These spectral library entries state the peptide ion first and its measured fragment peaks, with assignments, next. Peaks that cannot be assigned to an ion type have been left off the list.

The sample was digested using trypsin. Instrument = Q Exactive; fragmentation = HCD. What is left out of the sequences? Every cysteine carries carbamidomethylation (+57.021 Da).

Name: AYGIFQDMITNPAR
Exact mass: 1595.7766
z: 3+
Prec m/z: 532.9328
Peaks
'120.081' '42' Imm-F
'136.076' '41' Imm-Y
'175.119' '22' y_1
'207.113' '40' a_2
'215.139' '11' internal IT
'216.098' '6' internal TN
'235.108' '17' b_2
'274.119' '16' b_3-H2O
'276.134' '10' internal FQ
'292.129' '24' b_3
'326.182' '17' y_3-NH3
'343.209' '39' y_3
'377.219' '13' a_4
'391.161' '17' internal FQD
'405.214' '9' b_4
'457.253' '29' y_4
'558.300' '100' y_5
'671.384' '40' y_6
'795.368' '10' b_7
'802.424' '11' y_7
'917.452' '16' y_8
$$$$
Probability: 0.99